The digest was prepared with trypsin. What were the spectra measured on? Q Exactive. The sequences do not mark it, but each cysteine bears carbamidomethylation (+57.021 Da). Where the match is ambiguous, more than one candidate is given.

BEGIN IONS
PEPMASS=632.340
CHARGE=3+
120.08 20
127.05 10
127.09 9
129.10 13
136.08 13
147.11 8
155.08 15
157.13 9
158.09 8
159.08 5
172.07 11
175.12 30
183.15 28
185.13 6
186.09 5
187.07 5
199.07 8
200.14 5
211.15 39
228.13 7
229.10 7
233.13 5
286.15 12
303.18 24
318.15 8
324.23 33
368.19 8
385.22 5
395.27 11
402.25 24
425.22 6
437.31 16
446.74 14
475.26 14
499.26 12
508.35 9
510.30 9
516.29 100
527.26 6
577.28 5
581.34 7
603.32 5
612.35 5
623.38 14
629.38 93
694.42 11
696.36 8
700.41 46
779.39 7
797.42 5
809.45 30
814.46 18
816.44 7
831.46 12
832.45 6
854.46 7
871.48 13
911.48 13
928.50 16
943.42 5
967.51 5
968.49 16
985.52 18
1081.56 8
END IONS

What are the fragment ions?
- internal IA-CO, 157.13
- y1-NH3, 158.09
- internal TG, 159.08
- internal GN, 172.07
- y1, 175.12
- a2, 183.15
- internal IA, 185.13
- internal NA, 186.09
- internal AD, 187.07
- internal LN-CO, 200.14
- b2, 211.15
- internal LN, 228.13
- internal GGN, 229.10
- y2-NH3, 286.15
- y2, 303.18
- b3, 324.23
- y3-NH3, 385.22
- internal PIIA, 395.27
- y3, 402.25
- b4, 437.31
- y4-NH3, 499.26
- b5, 508.35
- internal PIIAD, 510.30
- y4, 516.29
- internal PIIADA, 581.34
- y5-NH3, 612.35
- b6, 623.38
- y5, 629.38
- b7, 694.42
- y6, 700.41
- b8, 809.45
- y7, 814.46
- y8-NH3, 854.46
- y8, 871.48
- y9-NH3, 911.48
- y9, 928.50
- b10, 967.51
- y10-NH3, 968.49
- y10, 985.52
- b12, 1081.56

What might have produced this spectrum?
IPIIADADTGGGNALNVQR
Match probability: 0.99

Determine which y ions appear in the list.
y1, y2, y3, y4, y5, y6, y7, y8, y9 and y10.